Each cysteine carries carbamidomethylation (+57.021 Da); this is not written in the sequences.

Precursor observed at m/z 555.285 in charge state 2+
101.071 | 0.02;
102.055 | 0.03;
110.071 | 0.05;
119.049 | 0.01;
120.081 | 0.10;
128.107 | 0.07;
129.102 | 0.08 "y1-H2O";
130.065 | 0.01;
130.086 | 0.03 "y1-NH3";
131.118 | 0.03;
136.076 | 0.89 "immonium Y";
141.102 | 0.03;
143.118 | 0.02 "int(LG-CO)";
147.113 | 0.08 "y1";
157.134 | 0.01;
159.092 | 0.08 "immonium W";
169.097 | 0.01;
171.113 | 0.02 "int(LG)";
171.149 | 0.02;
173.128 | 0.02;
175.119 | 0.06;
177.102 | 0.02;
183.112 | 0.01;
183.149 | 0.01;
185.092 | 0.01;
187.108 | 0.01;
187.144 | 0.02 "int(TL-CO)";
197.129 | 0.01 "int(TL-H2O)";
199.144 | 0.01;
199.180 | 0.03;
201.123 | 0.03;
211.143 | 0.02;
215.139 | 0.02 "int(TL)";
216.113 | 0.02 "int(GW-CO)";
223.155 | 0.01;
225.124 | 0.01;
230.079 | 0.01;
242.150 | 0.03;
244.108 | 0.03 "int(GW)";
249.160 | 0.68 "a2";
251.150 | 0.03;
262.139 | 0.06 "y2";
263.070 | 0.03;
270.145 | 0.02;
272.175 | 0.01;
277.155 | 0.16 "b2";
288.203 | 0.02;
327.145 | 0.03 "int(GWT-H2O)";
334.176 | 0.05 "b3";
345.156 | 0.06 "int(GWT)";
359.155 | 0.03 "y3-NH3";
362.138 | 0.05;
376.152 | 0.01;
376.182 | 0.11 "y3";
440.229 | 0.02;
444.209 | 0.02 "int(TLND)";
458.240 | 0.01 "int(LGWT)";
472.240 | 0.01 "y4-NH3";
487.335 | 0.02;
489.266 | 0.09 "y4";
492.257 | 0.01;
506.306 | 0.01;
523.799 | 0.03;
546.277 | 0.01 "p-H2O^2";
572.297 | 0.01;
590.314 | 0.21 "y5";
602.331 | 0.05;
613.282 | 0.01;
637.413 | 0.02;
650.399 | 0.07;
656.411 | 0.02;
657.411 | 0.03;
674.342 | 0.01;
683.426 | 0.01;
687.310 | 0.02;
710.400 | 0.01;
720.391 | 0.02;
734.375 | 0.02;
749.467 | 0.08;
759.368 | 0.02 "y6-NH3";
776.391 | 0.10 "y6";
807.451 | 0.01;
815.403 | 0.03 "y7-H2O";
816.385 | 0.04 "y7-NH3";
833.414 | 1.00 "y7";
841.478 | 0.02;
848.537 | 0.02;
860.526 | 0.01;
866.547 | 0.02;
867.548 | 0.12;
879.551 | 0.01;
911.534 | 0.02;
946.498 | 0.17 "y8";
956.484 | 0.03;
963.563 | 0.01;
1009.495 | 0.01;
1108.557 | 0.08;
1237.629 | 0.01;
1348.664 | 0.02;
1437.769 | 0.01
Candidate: YLGWTLNDK (high)
Modifications: none; Explained intensity: 70%; Bonds covered: 8 of 8; Residues whose order the peaks leave open: none

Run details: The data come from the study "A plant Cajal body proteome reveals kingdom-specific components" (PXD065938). The analysed material came from Nicotiana benthamiana. Sample details: material: leaf nuclear fractions and isolated Cajal bodies; extract: fluorescence-activated sorted nuclei and particles, crosslink reversed; method: label-free, Orbitrap Exploris 480, top20 HCD; pooled peak list. The protein sample was treated with trypsin for digestion. Fragment peaks have been charge-reduced to 1+ wherever their charge could be determined.